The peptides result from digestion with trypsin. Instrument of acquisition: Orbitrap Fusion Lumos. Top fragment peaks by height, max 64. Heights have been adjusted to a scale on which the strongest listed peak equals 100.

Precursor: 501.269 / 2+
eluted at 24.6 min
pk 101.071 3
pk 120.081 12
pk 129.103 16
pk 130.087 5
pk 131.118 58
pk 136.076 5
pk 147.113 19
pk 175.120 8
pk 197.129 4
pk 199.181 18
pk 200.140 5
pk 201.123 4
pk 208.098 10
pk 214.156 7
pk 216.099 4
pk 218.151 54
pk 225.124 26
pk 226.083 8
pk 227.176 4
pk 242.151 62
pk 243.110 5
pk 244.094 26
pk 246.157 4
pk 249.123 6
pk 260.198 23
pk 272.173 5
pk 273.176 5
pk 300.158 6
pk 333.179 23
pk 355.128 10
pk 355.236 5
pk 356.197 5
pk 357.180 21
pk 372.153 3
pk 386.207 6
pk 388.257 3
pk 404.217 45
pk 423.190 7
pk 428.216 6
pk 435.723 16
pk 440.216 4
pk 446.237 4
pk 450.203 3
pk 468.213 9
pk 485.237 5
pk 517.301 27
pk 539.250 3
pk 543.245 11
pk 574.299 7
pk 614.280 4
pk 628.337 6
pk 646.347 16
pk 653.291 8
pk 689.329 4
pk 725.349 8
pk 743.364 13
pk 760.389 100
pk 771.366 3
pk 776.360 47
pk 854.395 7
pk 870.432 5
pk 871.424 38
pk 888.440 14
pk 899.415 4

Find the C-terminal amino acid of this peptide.
Lysine (K).

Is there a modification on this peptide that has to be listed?
No reportable modification.

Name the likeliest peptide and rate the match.
LQNELADAK (confidence 99%)

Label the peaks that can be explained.
101.071	immonium Q
129.103	y1-H2O
130.087	y1-NH3
147.113	y1
200.140	y2-H2O
201.123	y2-NH3
214.156	a2
216.099	NE-CO internal
218.151	y2
225.124	b2-NH3
226.083	NE-H2O internal
242.151	b2
243.110	QN internal
244.094	NE internal
300.158	LAD internal
333.179	y3
356.197	b3
357.180	NEL internal
372.153	QNE internal
386.207	y4-H2O
404.217	y4
428.216	NELA internal
435.723	y8-H2O++
468.213	b4-NH3
485.237	b4
517.301	y5
628.337	y6-H2O
646.347	y6
743.364	y7-NH3
760.389	y7
870.432	y8-H2O
871.424	y8-NH3
888.440	y8

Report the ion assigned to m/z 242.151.
m/z 242.151 is due to b2, that is, the first 2 residues (LQ), charge 1+.

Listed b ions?
b2, b3 and b4.

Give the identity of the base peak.
The annotation at m/z 760.389 is y7, which stands for the last 7 residues (NELADAK), charge 1+.